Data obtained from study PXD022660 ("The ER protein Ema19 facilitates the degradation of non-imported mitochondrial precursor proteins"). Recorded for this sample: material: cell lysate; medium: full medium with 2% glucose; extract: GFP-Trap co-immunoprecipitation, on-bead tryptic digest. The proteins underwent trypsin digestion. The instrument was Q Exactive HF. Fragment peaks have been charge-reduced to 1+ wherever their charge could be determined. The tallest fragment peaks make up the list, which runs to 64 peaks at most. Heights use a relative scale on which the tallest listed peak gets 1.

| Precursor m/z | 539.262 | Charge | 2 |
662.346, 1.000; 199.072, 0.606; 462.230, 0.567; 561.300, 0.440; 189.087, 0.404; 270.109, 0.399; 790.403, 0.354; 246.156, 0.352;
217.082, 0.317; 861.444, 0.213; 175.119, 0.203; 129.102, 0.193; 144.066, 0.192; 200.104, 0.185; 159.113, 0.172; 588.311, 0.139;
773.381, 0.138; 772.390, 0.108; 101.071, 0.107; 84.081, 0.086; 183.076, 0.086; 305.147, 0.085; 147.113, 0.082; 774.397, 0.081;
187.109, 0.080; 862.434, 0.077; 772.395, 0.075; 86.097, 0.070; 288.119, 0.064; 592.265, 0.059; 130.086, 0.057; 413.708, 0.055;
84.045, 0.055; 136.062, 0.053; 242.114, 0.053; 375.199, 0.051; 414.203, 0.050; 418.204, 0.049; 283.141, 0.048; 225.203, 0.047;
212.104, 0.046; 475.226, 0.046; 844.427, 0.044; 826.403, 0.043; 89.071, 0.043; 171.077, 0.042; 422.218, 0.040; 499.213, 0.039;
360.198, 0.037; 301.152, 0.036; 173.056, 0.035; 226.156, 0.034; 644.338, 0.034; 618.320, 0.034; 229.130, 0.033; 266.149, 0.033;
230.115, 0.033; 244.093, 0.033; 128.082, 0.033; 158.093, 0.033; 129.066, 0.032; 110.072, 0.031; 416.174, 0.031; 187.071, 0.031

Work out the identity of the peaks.
| m/z | ion |
|---|---|
| 84.05 | imm(E-H2O) |
| 101.07 | imm(Q) |
| 158.09 | y1-NH3 |
| 159.11 | VS-CO internal |
| 175.12 | y1 |
| 187.11 | VS internal |
| 189.09 | a2 |
| 199.07 | b2-H2O |
| 200.10 | AQ internal |
| 212.10 | QT-H2O internal |
| 217.08 | b2 |
| 229.13 | y2-NH3 |
| 230.12 | QT internal |
| 246.16 | y2 |
| 270.11 | b3-H2O |
| 283.14 | TAQ-H2O internal |
| 288.12 | b3 |
| 301.15 | TAQ internal |
| 375.20 | y3 |
| 416.17 | b4 |
| 422.22 | y8-H2O(2+) |
| 462.23 | y4 |
| 499.21 | b5-H2O |
| 561.30 | y5 |
| 644.34 | y6-H2O |
| 662.35 | y6 |
| 772.40 | y7-H2O |
| 773.38 | y7-NH3 |
| 790.40 | y7 |
| 861.44 | y8 |

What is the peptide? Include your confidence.
* DTAQTVSEAR (99%)